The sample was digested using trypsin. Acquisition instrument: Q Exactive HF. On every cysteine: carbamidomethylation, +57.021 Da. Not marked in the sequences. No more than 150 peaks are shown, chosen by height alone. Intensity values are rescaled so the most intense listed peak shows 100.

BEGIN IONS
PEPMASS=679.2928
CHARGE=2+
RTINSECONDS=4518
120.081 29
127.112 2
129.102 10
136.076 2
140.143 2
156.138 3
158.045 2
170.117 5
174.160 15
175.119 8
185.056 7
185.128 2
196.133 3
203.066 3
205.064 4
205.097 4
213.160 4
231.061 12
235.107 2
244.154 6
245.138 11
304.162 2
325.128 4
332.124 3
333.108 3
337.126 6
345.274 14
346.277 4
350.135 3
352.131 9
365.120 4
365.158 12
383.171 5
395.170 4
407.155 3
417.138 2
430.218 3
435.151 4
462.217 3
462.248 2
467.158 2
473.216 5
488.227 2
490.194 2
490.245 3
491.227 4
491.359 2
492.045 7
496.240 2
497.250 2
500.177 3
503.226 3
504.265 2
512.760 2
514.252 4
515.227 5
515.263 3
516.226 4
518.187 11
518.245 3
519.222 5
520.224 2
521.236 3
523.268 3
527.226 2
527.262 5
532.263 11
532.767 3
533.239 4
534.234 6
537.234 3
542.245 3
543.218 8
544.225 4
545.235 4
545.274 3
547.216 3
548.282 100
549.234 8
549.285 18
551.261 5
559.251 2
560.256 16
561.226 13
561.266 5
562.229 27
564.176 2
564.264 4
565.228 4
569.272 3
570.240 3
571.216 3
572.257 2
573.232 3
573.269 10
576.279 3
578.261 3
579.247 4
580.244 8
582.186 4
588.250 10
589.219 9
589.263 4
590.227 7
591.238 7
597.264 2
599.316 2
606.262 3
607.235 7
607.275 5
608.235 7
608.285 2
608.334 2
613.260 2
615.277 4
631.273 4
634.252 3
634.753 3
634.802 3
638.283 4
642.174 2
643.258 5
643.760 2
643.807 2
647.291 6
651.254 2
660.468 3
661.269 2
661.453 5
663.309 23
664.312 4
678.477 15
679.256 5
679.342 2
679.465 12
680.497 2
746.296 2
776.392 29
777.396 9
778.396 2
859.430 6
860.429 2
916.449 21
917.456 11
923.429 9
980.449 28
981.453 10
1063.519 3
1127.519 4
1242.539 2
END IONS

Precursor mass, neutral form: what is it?
Neutral mass: 1356.571 Da; formula: (m/z − 1.00728) × 2.

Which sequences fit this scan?
N[Deamidated]DFGM[Oxidation]LDPFER - 98%

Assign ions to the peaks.
175.119	y1 +R
304.162	y2 +E
548.282	y4 +PF
663.309	y5 +D
776.392	y6 +L
923.429	y7 +M[Oxidation]
462.217	y7++
980.449	y8 +G
1127.519	y9 +F
564.264	y9++
1242.539	y10 +D
231.061	b2 +N[Deamidated]D
435.151	b4 +FG
582.186	b5 +M[Oxidation]
859.430	y7-CH4SO
430.218	y7-CH4SO++
916.449	y8-CH4SO
1063.519	y9-CH4SO
532.263	y9-CH4SO++
613.260	y10-NH3++
417.138	b4-H2O
518.187	b5-CH4SO
564.176	b5-H2O
631.273	b6-CH4SO
746.296	b7-CH4SO
203.066	a2
350.135	a3
407.155	a4
647.291	precursor-CH4SO++
352.131	internal FGM[Oxidation]
467.158	internal DFGM[Oxidation]
120.081	imm F
532.767	y9-CH4SO++ M+1
549.285	y4 M+1
664.312	y5 M+1
777.396	y6 M+1
778.396	y6 M+2
860.429	y7-CH4SO M+1
917.456	y8-CH4SO M+1
981.453	y8 M+1